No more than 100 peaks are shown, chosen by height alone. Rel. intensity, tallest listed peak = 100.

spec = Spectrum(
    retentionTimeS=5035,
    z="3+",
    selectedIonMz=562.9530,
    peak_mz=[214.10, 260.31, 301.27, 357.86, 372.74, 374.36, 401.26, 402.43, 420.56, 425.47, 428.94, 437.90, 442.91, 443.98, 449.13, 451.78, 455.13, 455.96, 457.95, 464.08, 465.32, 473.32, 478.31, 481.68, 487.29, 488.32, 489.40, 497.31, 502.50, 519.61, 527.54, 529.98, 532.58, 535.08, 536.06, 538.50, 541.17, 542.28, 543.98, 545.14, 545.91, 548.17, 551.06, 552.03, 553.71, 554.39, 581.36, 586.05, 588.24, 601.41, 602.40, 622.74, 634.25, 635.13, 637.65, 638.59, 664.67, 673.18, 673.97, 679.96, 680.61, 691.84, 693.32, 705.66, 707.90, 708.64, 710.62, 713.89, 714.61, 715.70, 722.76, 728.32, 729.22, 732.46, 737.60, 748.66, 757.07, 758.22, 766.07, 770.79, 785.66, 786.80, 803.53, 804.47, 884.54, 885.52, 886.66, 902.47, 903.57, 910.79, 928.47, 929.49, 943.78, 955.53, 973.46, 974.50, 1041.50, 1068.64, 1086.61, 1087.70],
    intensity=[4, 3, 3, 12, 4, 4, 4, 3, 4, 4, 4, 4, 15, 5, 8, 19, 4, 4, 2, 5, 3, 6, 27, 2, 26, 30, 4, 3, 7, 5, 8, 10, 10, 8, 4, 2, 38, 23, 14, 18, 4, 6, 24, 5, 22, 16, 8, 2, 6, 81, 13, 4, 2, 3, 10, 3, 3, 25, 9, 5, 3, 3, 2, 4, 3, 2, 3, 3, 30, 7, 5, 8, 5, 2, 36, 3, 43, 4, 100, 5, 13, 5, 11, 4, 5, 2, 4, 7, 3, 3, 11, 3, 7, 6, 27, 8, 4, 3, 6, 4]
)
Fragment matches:
y14^2	766.07
y5	601.41
y14-18^2	757.07
y13^2	737.60
y4	488.32
b13^2 or y6	714.61
b9	973.46
b9-18^2	478.31
b9^2	487.29
y10^2	553.71
b8^2	451.78
b8-18^2	442.91
b10^2	543.98
y5 M+1	602.40
y7	785.66
y6^2	357.86
b5	581.36
b9 M+1	974.50
b8	902.47
b10	1086.61
y12^2	679.96
y7 M+1	786.80
b7^2	401.26
y3	374.36
y8	886.66
b2	214.10
y4 M+1	489.40
b10 M+1	1087.70
y2	260.31
b8 M+1	903.57
Candidate sequences: {"(cam)-VGDDHYGTAILNNLK": 0.80}
Observed mass: 1685.837 Da

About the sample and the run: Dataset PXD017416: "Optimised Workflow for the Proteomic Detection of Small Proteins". organism=Bacillus subtilis subsp. subtilis str. 168. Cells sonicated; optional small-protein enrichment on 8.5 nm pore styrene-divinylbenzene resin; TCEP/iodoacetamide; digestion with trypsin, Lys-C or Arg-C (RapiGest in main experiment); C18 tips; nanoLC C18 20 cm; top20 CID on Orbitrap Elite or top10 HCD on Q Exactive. Sample details: strain: 168 trp+; material: cells; extract: Lys-C digest; method: LTQ Orbitrap Elite, CID. Peptides were produced with trypsin as the protease. Fragmentation technique: CID. MS2 resolution: low (0.5 m/z tolerance).